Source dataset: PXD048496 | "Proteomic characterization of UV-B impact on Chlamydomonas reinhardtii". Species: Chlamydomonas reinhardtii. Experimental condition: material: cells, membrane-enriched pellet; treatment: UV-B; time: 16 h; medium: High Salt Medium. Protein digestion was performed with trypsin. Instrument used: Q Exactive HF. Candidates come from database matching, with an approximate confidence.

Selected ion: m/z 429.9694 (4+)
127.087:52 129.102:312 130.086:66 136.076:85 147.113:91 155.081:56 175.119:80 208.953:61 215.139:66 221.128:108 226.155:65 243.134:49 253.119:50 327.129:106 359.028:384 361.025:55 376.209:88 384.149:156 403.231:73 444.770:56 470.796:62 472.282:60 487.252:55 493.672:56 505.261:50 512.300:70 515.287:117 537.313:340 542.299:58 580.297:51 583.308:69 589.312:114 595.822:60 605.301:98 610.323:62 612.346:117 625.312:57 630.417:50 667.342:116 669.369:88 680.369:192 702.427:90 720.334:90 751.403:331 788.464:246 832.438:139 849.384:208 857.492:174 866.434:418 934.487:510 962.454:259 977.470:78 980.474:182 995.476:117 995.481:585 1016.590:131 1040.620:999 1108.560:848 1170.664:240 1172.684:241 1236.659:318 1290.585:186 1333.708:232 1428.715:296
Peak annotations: 127.087 -> a2; 129.102 -> y1-H2O; 130.086 -> y1-NH3; 136.076 -> Imm-Y; 147.113 -> y1; 155.081 -> b2; 327.129 -> internal-PND; 376.209 -> y6^2; 384.149 -> b4; 583.308 -> internal-PKLED; 610.323 -> y10-NH3^2; 680.369 -> y5; 751.403 -> y6; 866.434 -> y7; 977.470 -> y8-H2O; 995.481 -> y8; 1108.560 -> y9; 1236.659 -> y10; 1333.708 -> y11
Top hit: GPNDPKLEDAYRVDK, near certain, 99%
Mods: none
Chemical formula: C74H117N21O26
Backbone bonds with an ion: 9 of 14
Protein: Calcium-dependent protein kinase (CrCDPK1, A8IHF4)
Residues: 17-31
Organism: Chlamydomonas reinhardtii
Measured neutral mass: 1715.848 Da